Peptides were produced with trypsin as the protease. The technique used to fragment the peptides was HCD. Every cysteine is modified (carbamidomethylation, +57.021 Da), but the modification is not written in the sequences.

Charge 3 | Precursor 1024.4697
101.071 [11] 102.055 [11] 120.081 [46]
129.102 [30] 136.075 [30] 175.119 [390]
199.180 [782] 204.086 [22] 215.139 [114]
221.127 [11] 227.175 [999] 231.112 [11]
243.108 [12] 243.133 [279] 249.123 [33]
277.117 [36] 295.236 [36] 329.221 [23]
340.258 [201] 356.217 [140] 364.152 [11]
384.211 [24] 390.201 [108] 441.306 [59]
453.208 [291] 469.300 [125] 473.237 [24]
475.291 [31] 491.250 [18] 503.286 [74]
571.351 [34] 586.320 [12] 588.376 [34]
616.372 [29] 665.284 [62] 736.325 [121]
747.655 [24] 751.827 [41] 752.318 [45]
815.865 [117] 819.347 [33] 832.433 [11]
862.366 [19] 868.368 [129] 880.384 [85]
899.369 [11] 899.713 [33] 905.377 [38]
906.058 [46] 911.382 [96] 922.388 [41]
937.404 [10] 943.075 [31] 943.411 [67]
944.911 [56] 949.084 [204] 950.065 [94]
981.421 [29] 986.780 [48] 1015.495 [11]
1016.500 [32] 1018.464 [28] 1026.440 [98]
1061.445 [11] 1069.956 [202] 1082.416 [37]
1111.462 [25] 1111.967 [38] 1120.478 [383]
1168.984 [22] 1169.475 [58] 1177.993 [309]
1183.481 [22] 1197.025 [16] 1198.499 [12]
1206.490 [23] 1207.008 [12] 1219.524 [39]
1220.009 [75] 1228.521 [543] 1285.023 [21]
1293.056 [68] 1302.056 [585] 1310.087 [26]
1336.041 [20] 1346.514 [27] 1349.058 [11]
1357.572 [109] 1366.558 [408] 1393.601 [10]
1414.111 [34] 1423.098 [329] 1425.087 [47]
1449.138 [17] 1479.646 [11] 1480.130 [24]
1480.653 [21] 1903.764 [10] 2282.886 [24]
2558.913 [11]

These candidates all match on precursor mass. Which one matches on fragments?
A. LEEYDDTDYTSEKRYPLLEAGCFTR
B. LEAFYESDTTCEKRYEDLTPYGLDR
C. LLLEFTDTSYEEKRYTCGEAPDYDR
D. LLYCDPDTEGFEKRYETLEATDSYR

C, peptide LLLEFTDTSYEEKRYTCGEAPDYDR. The number of matched b and y ions is 4 for A, 4 for B, 27 for C and 6 for D.

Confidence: near certain
Fragment matches:
mz,ion
102.055,Imm-E
120.081,Imm-F
136.075,Imm-Y
175.119,y1
199.180,a2
215.139,internal LE-CO
221.127,internal FT-CO
227.175,b2
231.112,internal FT-H2O
243.133,internal LE
249.123,internal FT
277.117,internal EF
340.258,b3
356.217,internal LLE
364.152,internal FTD
390.201,internal LEF
441.306,a4
453.208,y3
469.300,b4
491.250,internal LEFT
503.286,internal LLEF
588.376,a5
616.372,b5
665.284,y5
736.325,y6
751.827,y12 2+
815.865,y13 2+
832.433,b7
880.384,y14 2+
911.382,y22 3+
922.388,y8
944.911,y15 2+
949.084,y23 3+
1018.464,parent-H2O 3+
1026.440,y16 2+
1061.445,y17-NH3 2+
1069.956,y17 2+
1082.416,y9
1111.462,y18-H2O 2+
1111.967,y18-NH3 2+
1120.478,y18 2+
1168.984,y19-H2O 2+
1169.475,y19-NH3 2+
1177.993,y19 2+
1219.524,y20-H2O 2+
1220.009,y20-NH3 2+
1228.521,y20 2+
1293.056,y21-H2O 2+
1302.056,y21 2+
1310.087,b22 2+
1346.514,y11
1357.572,y22-H2O 2+
1366.558,y22 2+
1414.111,y23-H2O 2+
1423.098,y23 2+
1449.138,b24 2+
1479.646,y24 2+